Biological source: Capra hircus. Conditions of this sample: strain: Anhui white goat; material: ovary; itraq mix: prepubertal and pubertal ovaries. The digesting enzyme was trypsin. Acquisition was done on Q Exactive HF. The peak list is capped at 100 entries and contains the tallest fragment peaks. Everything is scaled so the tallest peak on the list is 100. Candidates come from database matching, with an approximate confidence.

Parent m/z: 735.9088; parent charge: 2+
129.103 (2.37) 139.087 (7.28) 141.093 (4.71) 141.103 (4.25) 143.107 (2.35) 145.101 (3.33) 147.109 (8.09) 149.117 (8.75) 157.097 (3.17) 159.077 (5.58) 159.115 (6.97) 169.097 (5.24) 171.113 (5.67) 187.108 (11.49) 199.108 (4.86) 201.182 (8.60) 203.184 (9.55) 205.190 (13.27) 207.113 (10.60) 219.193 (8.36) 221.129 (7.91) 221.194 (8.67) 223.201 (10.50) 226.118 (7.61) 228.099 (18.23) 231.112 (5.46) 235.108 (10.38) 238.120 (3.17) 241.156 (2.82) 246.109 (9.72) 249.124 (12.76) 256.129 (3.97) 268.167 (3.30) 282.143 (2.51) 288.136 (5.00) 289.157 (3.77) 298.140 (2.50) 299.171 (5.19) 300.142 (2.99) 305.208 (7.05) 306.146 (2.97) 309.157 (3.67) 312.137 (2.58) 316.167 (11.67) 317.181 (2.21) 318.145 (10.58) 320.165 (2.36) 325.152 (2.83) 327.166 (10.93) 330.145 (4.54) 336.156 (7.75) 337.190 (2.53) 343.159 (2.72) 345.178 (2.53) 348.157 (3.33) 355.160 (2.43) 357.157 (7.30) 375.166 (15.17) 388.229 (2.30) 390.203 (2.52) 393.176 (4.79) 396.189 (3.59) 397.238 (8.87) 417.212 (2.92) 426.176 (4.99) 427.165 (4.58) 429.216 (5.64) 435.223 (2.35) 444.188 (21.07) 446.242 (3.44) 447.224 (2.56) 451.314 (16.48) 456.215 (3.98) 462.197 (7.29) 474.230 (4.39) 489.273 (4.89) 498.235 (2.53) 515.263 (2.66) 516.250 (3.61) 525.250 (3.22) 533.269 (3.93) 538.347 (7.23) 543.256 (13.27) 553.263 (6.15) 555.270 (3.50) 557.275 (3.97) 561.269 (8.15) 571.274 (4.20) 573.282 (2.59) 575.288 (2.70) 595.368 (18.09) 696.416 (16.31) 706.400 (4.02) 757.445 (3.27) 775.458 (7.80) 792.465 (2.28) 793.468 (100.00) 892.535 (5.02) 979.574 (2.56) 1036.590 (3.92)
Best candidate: VSFTGSVPTGSK[iTRAQ8plex] (confidence 99%)
Modifications: an iTRAQ 8-plex tag on K12
Molecular formula: C58[13C]7H107N16[15N]O21
Share of listed intensity explained: 42%
Precursor neutral mass: 1469.803 Da
Stretches of unproven order: V1-S2, F3-T4
Fragment assignments:
159.115,a_2
169.097,b_2-H2O
187.108,b_2
228.099,int. TGS-H2O
238.120,int. PTG-H2O
246.109,int. TGS
256.129,int. PTG
306.146,int. FTG
316.167,b_3-H2O
318.145,int. SFT-H2O
336.156,int. SFT
343.159,int. PTGS
345.178,int. TGSV
393.176,int. SFTG
417.212,b_4-H2O
435.223,b_4
451.314,y_1
474.230,b_5-H2O
538.347,y_2
561.269,b_6-H2O
595.368,y_3
696.416,y_4
775.458,y_5-H2O
793.468,y_5
892.535,y_6
979.574,y_7
1036.590,y_8